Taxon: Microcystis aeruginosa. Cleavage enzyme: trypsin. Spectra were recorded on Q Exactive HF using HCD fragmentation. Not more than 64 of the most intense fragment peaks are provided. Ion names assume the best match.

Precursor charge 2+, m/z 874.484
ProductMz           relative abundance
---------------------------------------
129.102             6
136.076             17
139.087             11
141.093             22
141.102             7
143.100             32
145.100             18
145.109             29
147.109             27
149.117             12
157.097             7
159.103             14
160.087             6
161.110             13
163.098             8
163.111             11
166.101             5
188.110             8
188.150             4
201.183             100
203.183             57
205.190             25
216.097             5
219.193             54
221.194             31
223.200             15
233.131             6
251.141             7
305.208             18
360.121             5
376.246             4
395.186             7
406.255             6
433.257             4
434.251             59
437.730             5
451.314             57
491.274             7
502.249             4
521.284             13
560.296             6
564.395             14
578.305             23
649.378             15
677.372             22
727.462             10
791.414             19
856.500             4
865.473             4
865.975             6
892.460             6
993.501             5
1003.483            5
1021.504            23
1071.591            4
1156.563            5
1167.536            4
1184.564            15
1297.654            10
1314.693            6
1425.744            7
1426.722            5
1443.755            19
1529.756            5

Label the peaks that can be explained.
m/z 451.314: y_1 +K[+304.2054]
m/z 564.395: y_2 +L
m/z 727.462: y_3 +Y
m/z 856.500: y_4 +E
m/z 1071.591: y_6 +NT
m/z 434.251: b_1 +[+304.2054]-E
m/z 521.284: b_2 +S
m/z 578.305: b_3 +G
m/z 677.372: b_4 +V
m/z 791.414: b_5 +N
m/z 892.460: b_6 +T
m/z 1021.504: b_7 +E
m/z 1184.564: b_8 +Y
m/z 1297.654: b_9 +L
m/z 560.296: b_3-H2O
m/z 1003.483: b_7-H2O
m/z 1167.536: b_8-NH3
m/z 406.255: a_1
m/z 649.378: a_4
m/z 993.501: a_7
m/z 1156.563: a_8
m/z 865.473: parent-H2O++
m/z 865.975: parent-NH3++
m/z 136.076: immonium Y
m/z 305.208: cleaved tag

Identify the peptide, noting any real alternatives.
[+304.2054]-ESGVNTEYLK[+304.2054]
ID confidence: near certain

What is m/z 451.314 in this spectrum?
m/z 451.314 is assigned as y_1, that is, the last residue (K), charge 1+.

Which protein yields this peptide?
Acetolactate synthase small subunit (ilvN, B0JVP1), residues 157 to 166.

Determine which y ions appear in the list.
y1, y2, y3, y4 and y6.

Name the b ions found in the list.
b1, b2, b3, b4, b5, b6, b7, b8 and b9.